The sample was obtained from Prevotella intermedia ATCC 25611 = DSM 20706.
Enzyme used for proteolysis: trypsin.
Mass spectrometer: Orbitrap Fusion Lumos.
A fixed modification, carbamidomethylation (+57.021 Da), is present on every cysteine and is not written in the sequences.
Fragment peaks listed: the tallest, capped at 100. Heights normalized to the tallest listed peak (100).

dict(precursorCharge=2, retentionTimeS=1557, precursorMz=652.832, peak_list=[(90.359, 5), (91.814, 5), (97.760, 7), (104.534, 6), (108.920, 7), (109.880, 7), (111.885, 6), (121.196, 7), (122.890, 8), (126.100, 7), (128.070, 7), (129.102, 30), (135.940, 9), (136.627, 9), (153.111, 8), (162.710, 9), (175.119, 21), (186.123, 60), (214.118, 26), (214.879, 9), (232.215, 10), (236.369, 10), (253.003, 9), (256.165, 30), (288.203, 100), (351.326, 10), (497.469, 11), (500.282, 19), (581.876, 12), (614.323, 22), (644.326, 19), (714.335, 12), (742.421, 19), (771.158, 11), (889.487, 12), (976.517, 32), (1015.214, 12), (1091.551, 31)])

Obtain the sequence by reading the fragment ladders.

The precursor's neutral mass is 1303.649 Da, given m/z 652.832 and charge 2+.

From the C-terminus, the y series, with water plus one proton (19.018) as its origin:
y1 175.119: +156.101 = R
y2 288.203: +113.084 = L/I
y4 500.282: +212.079 = a gap consistent with D + P
y5 614.323: +114.041 = N
y6 742.421: +128.098 = K
y7 889.487: +147.066 = F
y8 976.517: +87.030 = S
y9 1091.551: +115.034 = D
Last y ion to MH+: 213.11 = a gap consistent with G + R, or N + V

Combined: (213.11 Da)DSFKN(212.079 Da)LR. These steps give only the mass of each gap. L stands for leucine or isoleucine, which have the same mass.

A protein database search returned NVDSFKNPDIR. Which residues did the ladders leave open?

NV accounts for the 213.11 gap (calc. 213.111).
PD accounts for the 212.079 gap (calc. 212.080).
Whole peptide: calculated 1303.652 Da, measured 1303.649.

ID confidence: 99%
Assignments: 175.119 -> y(1); 288.203 -> y(2); 500.282 -> y(4); 614.323 -> y(5); 742.421 -> y(6); 889.487 -> y(7); 976.517 -> y(8); 1091.551 -> y(9); 214.118 -> b(2); 186.123 -> a(2); 644.326 -> prec-NH3++